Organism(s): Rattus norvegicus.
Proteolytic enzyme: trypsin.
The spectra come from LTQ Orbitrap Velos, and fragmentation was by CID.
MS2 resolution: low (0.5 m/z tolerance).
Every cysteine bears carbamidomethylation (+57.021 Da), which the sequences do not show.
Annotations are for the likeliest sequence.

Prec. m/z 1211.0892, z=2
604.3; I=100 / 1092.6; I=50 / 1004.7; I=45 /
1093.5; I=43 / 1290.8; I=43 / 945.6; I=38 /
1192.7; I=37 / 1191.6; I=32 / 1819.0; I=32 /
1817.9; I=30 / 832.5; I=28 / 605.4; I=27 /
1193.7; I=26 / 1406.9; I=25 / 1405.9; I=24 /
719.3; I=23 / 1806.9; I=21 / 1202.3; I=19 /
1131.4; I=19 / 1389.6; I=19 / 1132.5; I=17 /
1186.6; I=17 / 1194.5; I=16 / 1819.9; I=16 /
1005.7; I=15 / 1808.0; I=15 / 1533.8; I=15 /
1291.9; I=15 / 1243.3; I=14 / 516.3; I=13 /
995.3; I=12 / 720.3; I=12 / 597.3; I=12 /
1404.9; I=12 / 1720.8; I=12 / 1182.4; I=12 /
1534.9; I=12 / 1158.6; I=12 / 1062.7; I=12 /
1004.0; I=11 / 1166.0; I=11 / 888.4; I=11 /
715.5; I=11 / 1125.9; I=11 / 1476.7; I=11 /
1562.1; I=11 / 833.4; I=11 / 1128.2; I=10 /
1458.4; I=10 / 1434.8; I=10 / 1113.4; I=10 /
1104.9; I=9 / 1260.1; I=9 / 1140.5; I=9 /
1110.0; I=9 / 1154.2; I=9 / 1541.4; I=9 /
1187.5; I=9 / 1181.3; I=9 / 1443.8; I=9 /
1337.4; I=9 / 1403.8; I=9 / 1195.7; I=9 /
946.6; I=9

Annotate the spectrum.
y6 at 604.3 | y7 +D at 719.3 | y8 +I at 832.5 | y9 +L at 945.6 | y10 +F at 1092.6 | y11 +V at 1191.6 | y12 +V at 1290.8 | y14 +KD at 1533.8 | y17 +SGE at 1806.9 | y19^2+ +TV at 1004.0 | b5 at 516.3 | b9 at 888.4 | b11 +KD at 1131.4 | b14 +VVF at 1476.7 | b17 +LID at 1817.9 | b6-H2O at 597.3 | b11-H2O at 1113.4 | precursor-H2O^2+ at 1202.3 | y6 iso1 at 605.4 | y7 iso1 at 720.3 | y8 iso1 at 833.4 | y9 iso1 at 946.6 | y10 iso1 at 1093.5 | y12 iso1 at 1291.9 | y14 iso1 at 1534.9 | y17 iso1 at 1808.0 | b17 iso1 at 1819.0

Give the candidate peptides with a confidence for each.
[Gln->pyro-Glu]-QTSDTVSGEKDVVFLIDGSEGVR (0.99)

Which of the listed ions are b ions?
b5, b9, b11, b14 and b17.

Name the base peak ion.
At m/z 604.3 the ion is y6, which denotes the last 6 residues (GSEGVR), charge 1+.

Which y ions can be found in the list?
y6, y7, y8, y9, y10, y11, y12, y14, y17 and y19.

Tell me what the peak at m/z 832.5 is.
The peak at m/z 832.5 is assigned to y8, which represents the last 8 residues (IDGSEGVR), charge 1+.